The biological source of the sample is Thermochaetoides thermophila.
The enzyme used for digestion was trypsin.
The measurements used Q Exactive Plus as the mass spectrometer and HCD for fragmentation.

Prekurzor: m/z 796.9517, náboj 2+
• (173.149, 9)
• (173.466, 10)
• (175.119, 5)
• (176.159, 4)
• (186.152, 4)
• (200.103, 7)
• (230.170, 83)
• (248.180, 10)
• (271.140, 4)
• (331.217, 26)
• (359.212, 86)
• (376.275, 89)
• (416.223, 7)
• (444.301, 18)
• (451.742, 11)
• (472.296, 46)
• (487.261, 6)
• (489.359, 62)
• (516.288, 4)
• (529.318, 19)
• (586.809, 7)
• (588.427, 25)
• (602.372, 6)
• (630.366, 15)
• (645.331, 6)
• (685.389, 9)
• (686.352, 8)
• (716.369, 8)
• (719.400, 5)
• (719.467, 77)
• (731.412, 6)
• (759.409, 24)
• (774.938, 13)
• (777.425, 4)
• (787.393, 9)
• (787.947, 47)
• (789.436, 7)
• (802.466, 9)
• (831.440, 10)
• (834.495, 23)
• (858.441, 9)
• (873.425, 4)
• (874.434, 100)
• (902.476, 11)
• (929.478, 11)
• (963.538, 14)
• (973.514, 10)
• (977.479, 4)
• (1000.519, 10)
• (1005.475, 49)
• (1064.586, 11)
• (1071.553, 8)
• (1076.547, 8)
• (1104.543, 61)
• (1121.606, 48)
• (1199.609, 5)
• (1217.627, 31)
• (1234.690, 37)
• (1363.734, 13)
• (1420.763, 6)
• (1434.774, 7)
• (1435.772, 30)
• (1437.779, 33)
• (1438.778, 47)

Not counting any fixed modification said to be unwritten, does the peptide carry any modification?
Yes; a TMT 6/10/11-plex tag on the N-terminus and a TMT 6/10/11-plex tag on K10.

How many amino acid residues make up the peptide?
10 residues.

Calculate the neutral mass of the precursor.
With 1.00728 as the proton mass, (m/z − 1.00728) × 2 = 1591.889 Da.

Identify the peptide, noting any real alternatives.
[TMT6plex]-EIGTEDMVIK[TMT6plex], 0.99

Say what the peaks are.
b6 874.434, y1 376.275, b1 359.212, cleaved tag 230.170, y4 719.467, y2 489.359, b8 1104.543, b7 1005.475, y8 1121.606, prec-H2O^2+ 787.947, b2 472.296, y9 1234.690, b9 1217.627, a1 331.217, y3 588.427, b5 759.409, y5 834.495, b3 529.318, a2 444.301, b4 630.366, y6 963.538, y7 1064.586, a8 1076.547, a5 731.412, a4 602.372, b9-H2O 1199.609, a7 977.479

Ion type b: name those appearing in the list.
b1, b2, b3, b4, b5, b6, b7, b8 and b9.

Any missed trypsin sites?
No site was missed.